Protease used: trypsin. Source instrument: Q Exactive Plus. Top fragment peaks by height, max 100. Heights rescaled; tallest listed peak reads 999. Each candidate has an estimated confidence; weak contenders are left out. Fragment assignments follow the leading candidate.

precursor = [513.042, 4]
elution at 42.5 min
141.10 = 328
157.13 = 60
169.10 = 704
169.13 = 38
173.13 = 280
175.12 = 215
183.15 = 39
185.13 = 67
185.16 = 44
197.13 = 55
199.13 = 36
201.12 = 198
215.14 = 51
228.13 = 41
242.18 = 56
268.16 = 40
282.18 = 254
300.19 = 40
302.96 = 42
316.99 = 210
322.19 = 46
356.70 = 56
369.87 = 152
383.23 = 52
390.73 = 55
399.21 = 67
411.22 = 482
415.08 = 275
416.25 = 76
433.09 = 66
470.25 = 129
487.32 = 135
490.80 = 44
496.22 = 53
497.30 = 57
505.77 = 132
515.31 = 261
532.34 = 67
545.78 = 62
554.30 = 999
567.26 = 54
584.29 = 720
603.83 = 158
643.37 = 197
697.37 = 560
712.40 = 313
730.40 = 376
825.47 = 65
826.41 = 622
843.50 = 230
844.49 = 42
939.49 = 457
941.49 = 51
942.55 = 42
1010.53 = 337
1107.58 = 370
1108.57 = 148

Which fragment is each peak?
| m/z | ion |
|---|---|
| 141.10 | internal PA-CO |
| 157.13 | internal AL-CO |
| 169.10 | internal PA |
| 169.13 | internal VP-CO |
| 173.13 | internal IS-CO |
| 175.12 | y1 |
| 185.13 | internal AL |
| 197.13 | internal VP |
| 201.12 | internal IS |
| 228.13 | internal VQ |
| 242.18 | b2 |
| 268.16 | internal VPA |
| 282.18 | internal PAL |
| 300.19 | internal SIV |
| 322.19 | b6++ |
| 356.70 | b7-H2O++ |
| 369.87 | y10+++ |
| 399.21 | y3 |
| 411.22 | internal PALE |
| 416.25 | b4 |
| 470.25 | y8++ |
| 487.32 | a5 |
| 496.22 | y4-NH3 |
| 497.30 | b5-H2O |
| 505.77 | y9++ |
| 515.31 | b5 |
| 545.78 | y10-NH3++ |
| 554.30 | y10++ |
| 567.26 | y5-NH3 |
| 584.29 | y5 |
| 603.83 | y11++ |
| 643.37 | b6 |
| 697.37 | y6 |
| 712.40 | b7-H2O |
| 730.40 | b7 |
| 825.47 | b8-H2O |
| 826.41 | y7 |
| 939.49 | y8 |
| 942.55 | b9 |
| 1010.53 | y9 |
| 1107.58 | y10 |

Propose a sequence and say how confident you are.
  KISSVQSIVPALEIANSHR	near certain, 99%

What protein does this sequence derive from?
60 kDa heat shock protein, mitochondrial (hspd1.S, Q6IP60), residues 250 to 268; the same sequence is also encoded elsewhere (other genes: 1).

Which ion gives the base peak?
m/z: 554.30 | Ion: y10++ | Description: the last 10 residues (PALEIANSHR), charge 2+